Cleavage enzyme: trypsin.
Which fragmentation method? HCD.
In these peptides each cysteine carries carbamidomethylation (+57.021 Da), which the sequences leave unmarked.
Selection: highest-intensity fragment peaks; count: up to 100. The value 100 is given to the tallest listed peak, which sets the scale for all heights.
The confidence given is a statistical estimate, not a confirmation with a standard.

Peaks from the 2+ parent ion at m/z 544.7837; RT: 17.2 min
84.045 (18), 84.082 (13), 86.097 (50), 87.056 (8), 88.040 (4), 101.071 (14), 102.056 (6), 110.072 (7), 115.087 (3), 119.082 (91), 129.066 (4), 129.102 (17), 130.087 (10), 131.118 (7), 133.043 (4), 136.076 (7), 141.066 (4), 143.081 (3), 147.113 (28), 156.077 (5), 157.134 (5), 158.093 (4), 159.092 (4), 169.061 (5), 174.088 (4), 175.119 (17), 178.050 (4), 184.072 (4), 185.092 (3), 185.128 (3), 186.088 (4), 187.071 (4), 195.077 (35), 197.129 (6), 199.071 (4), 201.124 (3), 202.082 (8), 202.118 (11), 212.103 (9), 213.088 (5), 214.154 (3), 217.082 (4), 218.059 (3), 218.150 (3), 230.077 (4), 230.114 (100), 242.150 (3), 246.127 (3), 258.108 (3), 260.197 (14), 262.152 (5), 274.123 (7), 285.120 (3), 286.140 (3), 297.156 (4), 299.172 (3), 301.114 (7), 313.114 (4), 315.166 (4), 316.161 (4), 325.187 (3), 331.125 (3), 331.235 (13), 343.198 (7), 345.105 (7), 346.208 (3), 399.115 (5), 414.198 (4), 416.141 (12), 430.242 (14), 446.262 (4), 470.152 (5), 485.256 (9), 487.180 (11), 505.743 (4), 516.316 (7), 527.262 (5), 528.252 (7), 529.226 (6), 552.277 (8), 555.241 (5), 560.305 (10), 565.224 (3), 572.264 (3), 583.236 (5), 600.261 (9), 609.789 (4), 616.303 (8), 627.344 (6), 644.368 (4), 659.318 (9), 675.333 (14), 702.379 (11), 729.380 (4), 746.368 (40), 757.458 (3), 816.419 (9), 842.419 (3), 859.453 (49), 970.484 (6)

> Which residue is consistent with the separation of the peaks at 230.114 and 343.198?
They sit 113.084 apart, and that matches leucine or isoleucine (L/I) (residue mass 113.084).

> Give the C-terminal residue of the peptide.
Lysine [K].

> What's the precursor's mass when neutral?
Neutral mass: 1087.553 Da; formula: (m/z − 1.00728) × 2.

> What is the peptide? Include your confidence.
TQLADNDAIK
Conf.: 99%
Could also be: none in contention

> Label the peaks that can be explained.
y1 = 147.11; y2 = 260.20; y3 = 331.24; y4 = 446.26; y5 = 560.31; y6 = 675.33; y7 = 746.37; y8 = 859.45; b2 = 230.11; b3 = 343.20; y1-H2O = 129.10; y1-NH3 = 130.09; y8-NH3 = 842.42; y9-NH3 = 970.48; y9-H2O(2+) = 485.26; b2-H2O = 212.10; b2-NH3 = 213.09; b3-H2O = 325.19; a2 = 202.12; internal ADN = 301.11; internal DND = 345.11; internal LADN = 414.20; internal ADND = 416.14; imm(Q-NH3) = 84.05; imm(K-NH3) = 84.08; imm(L/I) = 86.10; imm(N) = 87.06; imm(D) = 88.04; imm(Q) = 101.07

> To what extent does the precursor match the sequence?
m/z (calc) = 544.7828; error = +1.7 ppm.

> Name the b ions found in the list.
b2 and b3.

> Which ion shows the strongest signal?
Ion b2 is the peak at m/z 230.114: the first 2 residues (TQ), charge 1+.

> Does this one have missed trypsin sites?
No missed sites.